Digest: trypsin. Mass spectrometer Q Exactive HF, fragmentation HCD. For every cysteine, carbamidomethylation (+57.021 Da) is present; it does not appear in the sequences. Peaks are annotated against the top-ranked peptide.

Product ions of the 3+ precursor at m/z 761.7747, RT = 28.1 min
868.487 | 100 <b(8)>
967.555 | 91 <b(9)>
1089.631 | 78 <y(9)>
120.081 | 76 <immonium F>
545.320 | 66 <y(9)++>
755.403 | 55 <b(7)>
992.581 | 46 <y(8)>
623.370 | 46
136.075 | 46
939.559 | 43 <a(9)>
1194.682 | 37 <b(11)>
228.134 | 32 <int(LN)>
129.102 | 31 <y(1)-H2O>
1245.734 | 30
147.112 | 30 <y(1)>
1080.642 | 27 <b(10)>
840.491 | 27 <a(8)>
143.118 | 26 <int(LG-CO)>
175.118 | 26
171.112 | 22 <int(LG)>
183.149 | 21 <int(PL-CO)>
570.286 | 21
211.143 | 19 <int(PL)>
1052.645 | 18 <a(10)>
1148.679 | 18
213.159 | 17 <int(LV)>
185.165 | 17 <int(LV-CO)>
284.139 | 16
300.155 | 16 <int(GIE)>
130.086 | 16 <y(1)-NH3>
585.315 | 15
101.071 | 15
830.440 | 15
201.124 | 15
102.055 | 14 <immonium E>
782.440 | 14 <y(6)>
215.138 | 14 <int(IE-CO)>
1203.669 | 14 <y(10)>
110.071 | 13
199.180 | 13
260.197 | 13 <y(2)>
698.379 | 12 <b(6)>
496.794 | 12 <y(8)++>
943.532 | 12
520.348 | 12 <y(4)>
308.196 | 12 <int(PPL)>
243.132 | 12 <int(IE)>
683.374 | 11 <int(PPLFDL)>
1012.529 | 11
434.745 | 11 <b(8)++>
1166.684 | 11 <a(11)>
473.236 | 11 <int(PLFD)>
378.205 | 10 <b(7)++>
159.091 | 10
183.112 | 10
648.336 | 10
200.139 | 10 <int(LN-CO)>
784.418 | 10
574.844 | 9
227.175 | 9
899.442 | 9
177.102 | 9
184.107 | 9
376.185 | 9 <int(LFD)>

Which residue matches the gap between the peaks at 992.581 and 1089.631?
For a gap of 97.050, the match is proline (P), with residue mass 97.053.

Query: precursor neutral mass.
2282.302 Da, the result of (m/z minus 1.00728) times 3.

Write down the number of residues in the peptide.
It contains 20 residues.

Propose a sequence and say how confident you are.
#1 RLGIEEGLVLNPPLFDLFLK (99%)